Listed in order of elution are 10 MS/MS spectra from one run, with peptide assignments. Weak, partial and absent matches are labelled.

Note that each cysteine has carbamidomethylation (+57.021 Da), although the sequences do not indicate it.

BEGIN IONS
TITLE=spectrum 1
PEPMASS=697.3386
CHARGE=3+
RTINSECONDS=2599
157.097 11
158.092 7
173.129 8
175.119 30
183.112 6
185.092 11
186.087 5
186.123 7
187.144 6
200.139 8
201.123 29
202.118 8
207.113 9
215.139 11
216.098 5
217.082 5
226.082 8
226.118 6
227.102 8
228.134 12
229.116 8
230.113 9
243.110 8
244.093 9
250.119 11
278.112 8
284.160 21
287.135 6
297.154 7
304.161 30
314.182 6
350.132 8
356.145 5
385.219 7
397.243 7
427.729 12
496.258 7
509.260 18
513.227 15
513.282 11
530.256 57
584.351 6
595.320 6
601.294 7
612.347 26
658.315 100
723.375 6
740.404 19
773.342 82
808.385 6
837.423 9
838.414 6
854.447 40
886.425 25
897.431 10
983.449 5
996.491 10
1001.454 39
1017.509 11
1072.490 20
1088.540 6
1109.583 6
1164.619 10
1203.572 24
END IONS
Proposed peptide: KGQAQVQNYADIDGAPEER isolated at M+1
Estimated confidence: 99%
Theoretical neutral mass: 2087.9872 Da
Intensity explained: 81%
Backbone bonds with an ion: 16 of 18
Measured neutral mass: 2088.994 Da (M+1 peak)
Peak identities: 158.092 is y1-17, 175.119 is y1, 186.087 is int. GQ, 186.123 is b2, 200.139 is int. QV-28, 201.123 is int. DI-28, 226.118 is int. GAP, 227.102 is int. PE, 228.134 is int. QV, 229.116 is int. DI, 243.110 is int. QN, 244.093 is int. DGA, 250.119 is int. NY-28, 278.112 is int. NY, 287.135 is y2-17, 297.154 is b3-17, 304.161 is y2, 314.182 is b3, 350.132 is int. YAD, 356.145 is int. PEE, 385.219 is b4, 427.729 is b8^2, 509.260 is b9^2, 513.227 is y4-17, 513.282 is b5, 530.256 is y4, 584.351 is a6, 595.320 is b6-17, 601.294 is y5, 612.347 is b6, 658.315 is y6, 723.375 is b7-17, 740.404 is b7, 773.342 is y7, 837.423 is b8-17, 854.447 is b8, 886.425 is y8, 983.449 is y9-18, 1001.454 is y9, 1017.509 is b9, 1072.490 is y10, 1088.540 is b10, 1203.572 is b11

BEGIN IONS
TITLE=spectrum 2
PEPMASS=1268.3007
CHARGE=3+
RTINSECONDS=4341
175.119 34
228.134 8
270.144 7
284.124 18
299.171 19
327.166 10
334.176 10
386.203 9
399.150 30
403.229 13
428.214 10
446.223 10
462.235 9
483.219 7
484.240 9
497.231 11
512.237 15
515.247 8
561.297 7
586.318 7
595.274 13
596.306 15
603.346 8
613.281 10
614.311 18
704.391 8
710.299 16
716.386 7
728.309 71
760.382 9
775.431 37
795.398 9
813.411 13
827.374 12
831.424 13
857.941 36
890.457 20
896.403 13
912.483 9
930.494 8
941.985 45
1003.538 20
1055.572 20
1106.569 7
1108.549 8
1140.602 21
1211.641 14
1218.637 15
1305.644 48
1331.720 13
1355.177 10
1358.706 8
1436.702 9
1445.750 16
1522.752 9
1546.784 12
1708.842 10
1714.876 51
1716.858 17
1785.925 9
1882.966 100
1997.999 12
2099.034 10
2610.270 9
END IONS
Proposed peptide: SGSITSVQAVYVPADDLTDPAPATSFAHLDATTVLDR isolated at M+1
Estimated confidence: 99%
Theoretical neutral mass: 3800.8745 Da
Intensity explained: 74%
Backbone bonds with an ion: 24 of 36
Measured neutral mass: 3801.880 Da (M+1 peak)
Peak identities: 175.119 is y1, 228.134 is int. VQ, 270.144 is int. PAT, 284.124 is int. PAD, 299.171 is int. VQA, 327.166 is b4-18, 334.176 is int. AVY, 386.203 is y3-17, 399.150 is int. PADD, 403.229 is y3, 428.214 is b5-18, 446.223 is b5, 462.235 is int. QAVY, 512.237 is int. PADDL, 515.247 is b6-18, 586.318 is y5-17, 603.346 is y5, 613.281 is int. PADDLT, 614.311 is b7-18, 704.391 is y6, 760.382 is b8, 775.431 is y7, 813.411 is b9-18, 831.424 is b9, 857.941 is y16^2, 890.457 is y8, 912.483 is b10-18, 930.494 is b10, 941.985 is y18^2, 1003.538 is y9, 1106.569 is y21^2, 1140.602 is y10, 1211.641 is y11, 1305.644 is y25^2, 1355.177 is y26^2, 1358.706 is y12, 1436.702 is y27^2, 1445.750 is y13, 1546.784 is y14, 1714.876 is y16, 1785.925 is y17, 1882.966 is y18, 1997.999 is y19, 2099.034 is y20, 2610.270 is y25

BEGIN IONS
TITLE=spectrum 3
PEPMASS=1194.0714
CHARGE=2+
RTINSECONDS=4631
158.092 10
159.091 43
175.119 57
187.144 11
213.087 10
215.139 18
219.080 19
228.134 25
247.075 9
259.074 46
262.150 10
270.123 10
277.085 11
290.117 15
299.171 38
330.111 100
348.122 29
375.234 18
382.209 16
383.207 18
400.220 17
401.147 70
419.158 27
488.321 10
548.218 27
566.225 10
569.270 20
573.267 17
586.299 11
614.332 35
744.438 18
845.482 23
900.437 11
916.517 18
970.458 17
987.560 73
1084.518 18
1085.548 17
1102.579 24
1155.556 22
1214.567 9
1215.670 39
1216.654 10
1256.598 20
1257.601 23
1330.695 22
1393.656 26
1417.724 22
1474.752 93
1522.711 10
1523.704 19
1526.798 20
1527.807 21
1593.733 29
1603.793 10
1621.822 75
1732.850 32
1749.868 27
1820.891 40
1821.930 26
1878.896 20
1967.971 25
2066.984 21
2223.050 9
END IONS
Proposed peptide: EM[Oxidation]AAFAQFGSDLDAATQQLLSR isolated at M+1
Estimated confidence: 99%
Theoretical neutral mass: 2385.1271 Da
Intensity explained: 63%
Backbone bonds with an ion: 19 of 21
Measured neutral mass: 2386.128 Da (M+1 peak)
Peak identities: 158.092 is y1-17, 175.119 is y1, 213.087 is b2-64, 219.080 is int. M[Oxidation]A, 259.074 is b2-18, 262.150 is y2, 277.085 is b2, 290.117 is int. M[Oxidation]AA, 330.111 is b3-18, 348.122 is b3, 375.234 is y3, 401.147 is b4-18, 419.158 is b4, 488.321 is y4, 548.218 is b5-18, 566.225 is b5, 573.267 is b6-64, 744.438 is y6, 845.482 is y7, 916.517 is y8, 987.560 is y9, 1085.548 is y10-17, 1102.579 is y10, 1215.670 is y11, 1330.695 is y12, 1417.724 is y13, 1474.752 is y14, 1603.793 is y15-18, 1621.822 is y15, 1732.850 is y16-17, 1749.868 is y16, 1820.891 is y17, 1967.971 is y18

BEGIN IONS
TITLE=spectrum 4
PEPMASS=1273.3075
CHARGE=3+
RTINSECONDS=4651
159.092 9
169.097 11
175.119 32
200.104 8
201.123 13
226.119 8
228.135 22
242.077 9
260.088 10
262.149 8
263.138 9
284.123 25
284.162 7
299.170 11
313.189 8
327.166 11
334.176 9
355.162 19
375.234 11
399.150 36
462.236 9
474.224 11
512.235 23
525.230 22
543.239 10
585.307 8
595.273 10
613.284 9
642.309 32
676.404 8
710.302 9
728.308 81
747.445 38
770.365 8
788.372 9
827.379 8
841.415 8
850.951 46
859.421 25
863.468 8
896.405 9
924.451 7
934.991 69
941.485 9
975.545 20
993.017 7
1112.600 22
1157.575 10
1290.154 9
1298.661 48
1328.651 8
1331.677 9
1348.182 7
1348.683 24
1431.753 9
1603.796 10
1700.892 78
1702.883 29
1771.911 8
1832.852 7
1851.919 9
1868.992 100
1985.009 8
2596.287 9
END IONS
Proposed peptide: N[Deamidated]GSITSVQAVYVPADDLTDPAPATTFAHLDATTVLSR isolated at M+2
Estimated confidence: 90%
Theoretical neutral mass: 3814.8901 Da
Intensity explained: 74%
Backbone bonds with an ion: 17 of 36
Measured neutral mass: 3816.901 Da (M+2 peak)
Peak identities: 169.097 is int. PA, 175.119 is y1, 200.104 is int. QA, 201.123 is int. SI, 228.135 is int. VQ, 242.077 is b3-18, 260.088 is b3, 262.149 is y2, 263.138 is int. VY, 284.123 is int. PAD, 299.170 is int. VQA, 334.176 is int. AVY, 355.162 is b4-18, 375.234 is y3, 399.150 is int. PADD, 462.236 is int. QAVY, 474.224 is b5, 512.235 is int. PADDL, 543.239 is b6-18, 613.284 is int. PADDLT, 642.309 is b7-18, 676.404 is y6, 747.445 is y7, 770.365 is b8-18, 788.372 is b8, 841.415 is b9-18, 850.951 is y16^2, 859.421 is b9, 934.991 is y18^2, 975.545 is y9, 1112.600 is y10, 1290.154 is y25-17^2, 1298.661 is y25^2, 1348.182 is y26^2, 1348.683 is y26^2 iso1, 1431.753 is y13, 1700.892 is y16, 1771.911 is y17, 1868.992 is y18, 2596.287 is y25

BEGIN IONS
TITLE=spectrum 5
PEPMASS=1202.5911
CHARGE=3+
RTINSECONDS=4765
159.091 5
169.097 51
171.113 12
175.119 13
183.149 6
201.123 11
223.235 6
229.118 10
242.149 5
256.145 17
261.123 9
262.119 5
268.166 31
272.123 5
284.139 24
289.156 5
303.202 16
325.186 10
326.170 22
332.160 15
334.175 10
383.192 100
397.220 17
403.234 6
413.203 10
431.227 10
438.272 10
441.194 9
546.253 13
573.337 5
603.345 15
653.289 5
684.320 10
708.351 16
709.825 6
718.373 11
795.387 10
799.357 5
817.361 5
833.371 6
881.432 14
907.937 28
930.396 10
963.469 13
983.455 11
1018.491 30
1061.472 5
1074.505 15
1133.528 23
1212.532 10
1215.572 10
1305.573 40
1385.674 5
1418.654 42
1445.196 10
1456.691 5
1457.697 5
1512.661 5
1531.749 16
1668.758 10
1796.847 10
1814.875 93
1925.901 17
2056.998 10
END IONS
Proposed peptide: GIYPAVDPLDSTSTMLQPWILGDDHYDTAQGVK isolated at M+2
Estimated confidence: 75%
Other possibilities: GIYPAVDPLDSTSTMLQ[Deamidated]PWILGDDHYDTAQGVK isolated at M+1 10%
Either deamidation, or the instrument picked a heavier isotope.
Measured neutral mass: 3604.751 Da (M+2 peak)
Peak identities (top candidate): 159.091 is W immonium, 169.097 is int. PA, 171.113 is b2, 201.123 is int. LD-28, 229.118 is int. LD, 242.149 is int. LQ, 256.145 is int. PW-28, 261.123 is int. YP, 268.166 is int. PAV, 284.139 is int. PW, 303.202 is y3, 326.170 is int. DPL, 332.160 is int. YPA, 334.175 is b3, 383.192 is int. PAVD, 397.220 is int. PWI, 403.234 is a4, 413.203 is int. PLDS, 431.227 is b4, 603.345 is y6, 653.289 is y12^2, 709.825 is y13^2, 718.373 is y7, 881.432 is y8, 907.937 is y16^2, 963.469 is y17-17^2, 1018.491 is y9, 1133.528 is y10, 1305.573 is y12, 1418.654 is y13, 1531.749 is y14, 1796.847 is y16-18, 1814.875 is y16, 1925.901 is y17-17

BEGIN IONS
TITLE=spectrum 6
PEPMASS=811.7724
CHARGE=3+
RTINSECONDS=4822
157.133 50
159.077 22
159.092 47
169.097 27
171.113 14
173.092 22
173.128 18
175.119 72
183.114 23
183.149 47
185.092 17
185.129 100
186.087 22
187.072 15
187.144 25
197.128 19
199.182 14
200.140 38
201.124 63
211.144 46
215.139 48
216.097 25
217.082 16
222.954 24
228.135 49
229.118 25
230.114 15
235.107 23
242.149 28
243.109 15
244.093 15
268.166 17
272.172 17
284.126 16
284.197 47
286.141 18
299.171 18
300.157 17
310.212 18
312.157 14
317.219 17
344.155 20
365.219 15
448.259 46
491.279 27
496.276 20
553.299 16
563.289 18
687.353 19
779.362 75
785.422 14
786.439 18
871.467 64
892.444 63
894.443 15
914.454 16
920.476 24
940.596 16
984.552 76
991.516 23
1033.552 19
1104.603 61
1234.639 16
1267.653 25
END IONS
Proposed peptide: KAMLQDLAILTGGQVISEDLGMK isolated at M+2
Estimated confidence: 90%
Theoretical neutral mass: 2430.2862 Da
Intensity explained: 29%
Backbone bonds with an ion: 9 of 22
Measured neutral mass: 2432.295 Da (M+2 peak)
Peak identities: 183.114 is b2-17, 200.140 is b2, 216.097 is int. TGG, 243.109 is int. GGQ, 286.141 is int. DLG, 300.157 is int. DLA, 344.155 is int. TGGQ, 448.259 is y4, 563.289 is y5, 687.353 is b6, 779.362 is y7, 871.467 is b8, 892.444 is y8, 984.552 is b9, 991.516 is y9

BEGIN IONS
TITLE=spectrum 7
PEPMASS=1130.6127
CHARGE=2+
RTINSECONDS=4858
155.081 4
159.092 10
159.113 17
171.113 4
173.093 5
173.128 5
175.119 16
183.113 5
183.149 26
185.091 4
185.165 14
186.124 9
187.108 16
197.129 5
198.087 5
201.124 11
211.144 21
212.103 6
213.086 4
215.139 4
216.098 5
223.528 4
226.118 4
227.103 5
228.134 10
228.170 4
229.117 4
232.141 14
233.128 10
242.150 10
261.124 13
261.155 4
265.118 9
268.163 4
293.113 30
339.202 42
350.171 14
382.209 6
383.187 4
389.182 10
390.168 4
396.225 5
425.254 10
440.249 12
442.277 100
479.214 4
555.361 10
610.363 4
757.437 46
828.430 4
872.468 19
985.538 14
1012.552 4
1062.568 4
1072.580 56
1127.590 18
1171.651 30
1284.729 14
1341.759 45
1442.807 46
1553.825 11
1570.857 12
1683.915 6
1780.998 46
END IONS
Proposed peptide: SVYEPLQTGLVSIDAMIPIGR isolated at M+1
Estimated confidence: 99%
Theoretical neutral mass: 2258.1981 Da
Intensity explained: 78%
Backbone bonds with an ion: 15 of 20
Measured neutral mass: 2259.211 Da (M+1 peak)
Peak identities: 159.113 is a2, 171.113 is int. GL, 173.128 is int. SI-28, 175.119 is y1, 183.113 is int. SI-18, 183.149 is int. PL-28, 187.108 is b2, 201.124 is int. SI, 211.144 is int. PL, 227.103 is int. EP, 229.117 is int. ID, 232.141 is y2, 242.150 is int. LQ, 265.118 is int. YE-28, 268.163 is int. PIG, 293.113 is int. YE, 339.202 is int. PLQ, 350.171 is b3, 390.168 is int. YEP, 425.254 is y4-17, 440.249 is int. PLQT, 442.277 is y4, 479.214 is b4, 555.361 is y5, 757.437 is y7, 872.468 is y8, 1072.580 is y10, 1171.651 is y11, 1284.729 is y12, 1341.759 is y13, 1442.807 is y14, 1553.825 is y15-17, 1570.857 is y15, 1780.998 is y17

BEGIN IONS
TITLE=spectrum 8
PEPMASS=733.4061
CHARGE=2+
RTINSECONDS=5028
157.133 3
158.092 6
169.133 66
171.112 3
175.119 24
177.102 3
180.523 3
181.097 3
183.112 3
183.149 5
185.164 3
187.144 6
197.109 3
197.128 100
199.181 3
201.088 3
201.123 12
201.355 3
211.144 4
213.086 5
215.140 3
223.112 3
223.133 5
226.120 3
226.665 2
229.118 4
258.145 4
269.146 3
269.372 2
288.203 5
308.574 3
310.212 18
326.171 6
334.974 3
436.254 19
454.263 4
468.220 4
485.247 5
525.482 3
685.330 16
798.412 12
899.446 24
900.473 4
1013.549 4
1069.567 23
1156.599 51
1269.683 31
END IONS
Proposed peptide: [Delta:H(2)C(2)]-VALSGLTIAEYFR
Estimated confidence: 85%
Theoretical neutral mass: 1464.7977 Da
Intensity explained: 79%
Backbone bonds with an ion: 8 of 12
Measured neutral mass: 1464.798 Da
Peak identities: 158.092 is y1-17, 169.133 is a2, 171.112 is int. GL, 175.119 is y1, 183.112 is int. LS-18, 187.144 is int. LT-28, 197.128 is b2, 201.088 is int. AE, 201.123 is int. LS, 215.140 is int. LT, 258.145 is int. LSG, 310.212 is b3, 436.254 is b5-18, 454.263 is b5, 468.220 is y3-17, 485.247 is y3, 685.330 is y5, 798.412 is y6, 1069.567 is y9, 1156.599 is y10, 1269.683 is y11

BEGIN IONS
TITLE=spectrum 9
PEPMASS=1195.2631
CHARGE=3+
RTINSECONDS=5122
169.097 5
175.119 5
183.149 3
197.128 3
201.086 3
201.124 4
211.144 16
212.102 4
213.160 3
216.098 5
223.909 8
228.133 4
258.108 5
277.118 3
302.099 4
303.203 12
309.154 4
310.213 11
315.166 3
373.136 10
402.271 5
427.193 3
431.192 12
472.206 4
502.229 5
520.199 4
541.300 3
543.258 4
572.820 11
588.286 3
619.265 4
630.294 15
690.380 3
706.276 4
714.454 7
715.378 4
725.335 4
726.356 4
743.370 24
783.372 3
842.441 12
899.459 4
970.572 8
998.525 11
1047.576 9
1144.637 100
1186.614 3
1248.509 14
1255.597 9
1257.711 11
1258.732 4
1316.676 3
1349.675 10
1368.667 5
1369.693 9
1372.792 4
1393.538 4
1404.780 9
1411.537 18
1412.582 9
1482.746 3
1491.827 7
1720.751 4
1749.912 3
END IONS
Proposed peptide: VDGEAFEGGAAEDYPLVLGSNSFIPGFEAQLVGVK isolated at M+1
Estimated confidence: 90%
Theoretical neutral mass: 3581.7566 Da
Intensity explained: 59%
Backbone bonds with an ion: 14 of 34
Measured neutral mass: 3582.767 Da (M+1 peak)
Peak identities: 183.149 is int. PL-28, 201.086 is int. EA, 211.144 is int. PL, 213.160 is int. LV, 258.108 is int. GEA, 277.118 is int. FE, 302.099 is int. DGE, 303.203 is y3, 310.213 is int. PLV, 373.136 is int. DGEA, 402.271 is y4, 431.192 is int. PGFE, 472.206 is b5, 502.229 is int. PGFEA, 572.820 is y11^2, 619.265 is b6, 714.454 is y7, 1047.576 is y10, 1144.637 is y11, 1248.509 is b13, 1257.711 is y12, 1316.676 is y25-18^2, 1393.538 is b14-18, 1404.780 is y13, 1411.537 is b14, 1482.746 is y29^2, 1491.827 is y14, 1720.751 is b17, 1749.912 is y17

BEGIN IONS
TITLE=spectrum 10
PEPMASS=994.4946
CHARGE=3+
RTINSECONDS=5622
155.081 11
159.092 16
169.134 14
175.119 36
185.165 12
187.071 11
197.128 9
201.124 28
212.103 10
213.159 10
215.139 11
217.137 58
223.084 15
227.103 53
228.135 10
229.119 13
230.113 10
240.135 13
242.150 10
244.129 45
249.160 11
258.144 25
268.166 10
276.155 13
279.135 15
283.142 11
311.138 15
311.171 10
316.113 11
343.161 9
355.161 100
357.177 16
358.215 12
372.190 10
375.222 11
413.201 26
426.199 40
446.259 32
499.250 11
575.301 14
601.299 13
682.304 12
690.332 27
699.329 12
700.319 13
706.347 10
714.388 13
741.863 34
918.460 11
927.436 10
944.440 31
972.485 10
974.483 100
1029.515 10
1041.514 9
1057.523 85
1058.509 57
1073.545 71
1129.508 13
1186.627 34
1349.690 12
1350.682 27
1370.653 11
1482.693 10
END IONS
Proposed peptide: MILGGELDDLPEQAFYLVGNIDEAVEK isolated at M+3
Estimated confidence: 95%
Theoretical neutral mass: 2977.4631 Da
Intensity explained: 54%
Backbone bonds with an ion: 15 of 26
Measured neutral mass: 2980.462 Da (M+3 peak)
Peak identities: 217.137 is a2, 228.135 is int. LGG, 258.144 is y2-18, 276.155 is y2, 316.113 is int. DEA, 343.161 is int. NID, 355.161 is int. PEQ, 357.177 is int. LGGE, 358.215 is b3, 375.222 is y3, 426.199 is int. PEQA, 446.259 is y4, 575.301 is y5, 601.299 is b6, 690.332 is y6, 714.388 is b7, 944.440 is b9, 974.483 is y9, 1057.523 is b10, 1073.545 is y10, 1186.627 is y11, 1349.690 is y12, 1350.682 is y12 iso1, 1482.693 is b14

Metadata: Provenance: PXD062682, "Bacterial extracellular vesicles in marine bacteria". Sample details: organism: marine metagenome; setting: surface seawater, about 6 m depth, South Pacific Ocean. The protein sample was treated with trypsin for digestion. The instrument in this experiment was Q Exactive HF; ions were fragmented by HCD.